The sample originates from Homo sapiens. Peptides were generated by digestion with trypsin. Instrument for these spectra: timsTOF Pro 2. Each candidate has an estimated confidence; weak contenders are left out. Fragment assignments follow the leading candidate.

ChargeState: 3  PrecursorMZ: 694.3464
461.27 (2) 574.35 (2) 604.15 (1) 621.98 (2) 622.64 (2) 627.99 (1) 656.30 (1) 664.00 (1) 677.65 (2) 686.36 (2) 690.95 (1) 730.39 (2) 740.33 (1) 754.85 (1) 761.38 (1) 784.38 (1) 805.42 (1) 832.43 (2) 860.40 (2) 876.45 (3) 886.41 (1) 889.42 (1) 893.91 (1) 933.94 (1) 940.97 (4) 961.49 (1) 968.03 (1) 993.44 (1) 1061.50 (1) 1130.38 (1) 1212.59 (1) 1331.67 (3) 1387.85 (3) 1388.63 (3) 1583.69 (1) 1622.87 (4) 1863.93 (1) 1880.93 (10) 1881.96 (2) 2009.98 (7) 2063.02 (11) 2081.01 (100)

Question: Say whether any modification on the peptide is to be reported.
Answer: No.

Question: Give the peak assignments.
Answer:
- 461.27: y4
- 574.35: y5
- 686.36: y6-NH3
- 730.39: y12^2
- 832.43: y7
- 876.45: y14^2
- 940.97: y15^2
- 961.49: y8
- 1331.67: y11
- 1622.87: y13
- 1863.93: y15-NH3
- 1880.93: y15
- 2009.98: y16
- 2081.01: precursor

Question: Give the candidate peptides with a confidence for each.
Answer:
- AEEEYKLEKEEEISNLK (prob. 99%)

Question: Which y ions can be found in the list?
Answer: y4, y5, y7, y8, y11, y12, y13, y14, y15 and y16.

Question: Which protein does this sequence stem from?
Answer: Rho-associated protein kinase 1 (ROCK1, Q13464), residues 969 to 985.